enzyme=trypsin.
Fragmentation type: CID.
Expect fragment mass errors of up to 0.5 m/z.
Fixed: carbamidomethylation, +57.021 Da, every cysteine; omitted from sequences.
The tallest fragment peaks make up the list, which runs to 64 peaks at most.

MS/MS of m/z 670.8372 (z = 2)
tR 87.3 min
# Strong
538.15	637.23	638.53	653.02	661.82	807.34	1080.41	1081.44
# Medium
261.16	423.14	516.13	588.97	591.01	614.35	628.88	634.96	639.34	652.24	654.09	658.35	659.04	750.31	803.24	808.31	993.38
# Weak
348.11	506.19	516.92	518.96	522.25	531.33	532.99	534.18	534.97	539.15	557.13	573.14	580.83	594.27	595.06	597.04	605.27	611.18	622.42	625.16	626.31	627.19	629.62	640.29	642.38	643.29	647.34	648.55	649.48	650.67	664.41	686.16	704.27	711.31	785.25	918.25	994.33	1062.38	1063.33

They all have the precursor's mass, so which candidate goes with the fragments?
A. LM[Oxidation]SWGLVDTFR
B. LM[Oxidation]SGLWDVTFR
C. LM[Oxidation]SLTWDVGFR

A; LM[Oxidation]SWGLVDTFR. The b and y ions that match come to 15 for A, 10 for B and 5 for C.

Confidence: 99%
Peak identities:
661.82 → precursor-H2O++
1080.41 → y9+
807.34 → y7+
637.23 → y5+
1081.44 → y9+ 13C
538.15 → y4+
993.38 → y8+
261.16 → b2+
808.31 → y7+ 13C
423.14 → y3+
750.31 → y6+
614.35 → y10++
803.24 → b7+
516.13 → b4-H2O+
591.01 → b5+
704.27 → b6+
1062.38 → y9-H2O+
534.18 → b4+
605.27 → y10-H2O++
918.25 → b8+
994.33 → y8+ 13C
348.11 → b3+
686.16 → b6-H2O+
785.25 → b7-H2O+
539.15 → y4+ 13C
573.14 → b5-H2O+
506.19 → a4+